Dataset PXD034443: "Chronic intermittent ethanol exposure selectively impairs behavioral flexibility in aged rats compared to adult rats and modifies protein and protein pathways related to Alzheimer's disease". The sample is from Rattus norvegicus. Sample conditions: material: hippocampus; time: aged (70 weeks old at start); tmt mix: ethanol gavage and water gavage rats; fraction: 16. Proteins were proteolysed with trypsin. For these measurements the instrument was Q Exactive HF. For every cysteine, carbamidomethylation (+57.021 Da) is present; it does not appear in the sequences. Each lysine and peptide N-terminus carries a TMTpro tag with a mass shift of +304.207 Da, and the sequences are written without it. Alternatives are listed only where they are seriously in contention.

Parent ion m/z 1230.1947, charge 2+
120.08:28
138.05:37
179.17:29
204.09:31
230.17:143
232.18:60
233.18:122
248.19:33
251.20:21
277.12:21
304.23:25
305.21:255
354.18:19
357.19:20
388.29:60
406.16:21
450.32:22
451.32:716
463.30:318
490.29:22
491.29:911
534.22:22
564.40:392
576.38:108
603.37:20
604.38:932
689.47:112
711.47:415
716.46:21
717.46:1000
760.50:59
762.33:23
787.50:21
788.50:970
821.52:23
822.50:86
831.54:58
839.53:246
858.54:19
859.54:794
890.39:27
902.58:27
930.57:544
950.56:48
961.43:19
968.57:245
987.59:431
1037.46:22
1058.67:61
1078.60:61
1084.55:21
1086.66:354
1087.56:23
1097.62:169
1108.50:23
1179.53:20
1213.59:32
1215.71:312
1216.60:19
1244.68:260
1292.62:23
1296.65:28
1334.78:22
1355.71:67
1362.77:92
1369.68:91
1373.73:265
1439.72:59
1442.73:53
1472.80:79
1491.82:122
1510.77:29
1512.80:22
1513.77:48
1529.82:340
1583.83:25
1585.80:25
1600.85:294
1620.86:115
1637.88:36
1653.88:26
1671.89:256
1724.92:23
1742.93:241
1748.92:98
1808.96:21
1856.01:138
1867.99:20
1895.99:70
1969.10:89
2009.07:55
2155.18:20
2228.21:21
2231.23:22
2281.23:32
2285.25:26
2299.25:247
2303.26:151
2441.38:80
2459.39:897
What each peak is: y1+ +K 451.32, y2+ +L 564.40, y3+ +F 711.47, y4+ +Q 839.53, y5+ +E 968.57, y6+ +E 1097.62, y7+ +F 1244.68, y8+ +E 1373.73, y9+ +V 1472.80, y10+ +G 1529.82, y11+ +A 1600.85, y12+ +A 1671.89, y13+ +A 1742.93, y14+ +L 1856.01, y15+ +L 1969.10, b1+ +W 491.29, b2+ +L 604.38, b3+ +L 717.46, b4+ +A 788.50, b5+ +A 859.54, b6+ +A 930.57, b7+ +G 987.59, b8+ +V 1086.66, b9+ +E 1215.71, b10+ +F 1362.77, b11+ +E 1491.82, b12+ +E 1620.86, b13+ +Q 1748.92, b14+ +F 1895.99, b15+ +L 2009.07, y4-H2O+ 821.52, y4-NH3+ 822.50, y5-H2O+ 950.56, y8-H2O+ 1355.71, y10-NH3+ 1512.80, y11-NH3+ 1583.83, y12-H2O+ 1653.88, y13-H2O+ 1724.92, a1+ 463.30, a2+ 576.38, a3+ 689.47, a4+ 760.50, a5+ 831.54, a6+ 902.58, a8+ 1058.67, a10+ 1334.78, a14+ 1867.99, precursor+ 2459.39, EF internal 277.12, EFE internal 406.16, FEEQ internal 534.22, immonium F 120.08, cleaved tag 305.21
Peptide call: WLLAAAGVEFEEQFLK
Reliability: very high, 99%
Mods: only the fixed ones
Calculated mass: 2458.3757 Da
Precursor error: -0.4 ppm
Cleavages seen: 15 of 15
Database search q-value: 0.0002
Protein: Glutathione S-transferase alpha-3 (Gsta3, P04904)
Species: Rattus norvegicus
Neutral mass: 2458.375 Da
Residues the ladder does not order: none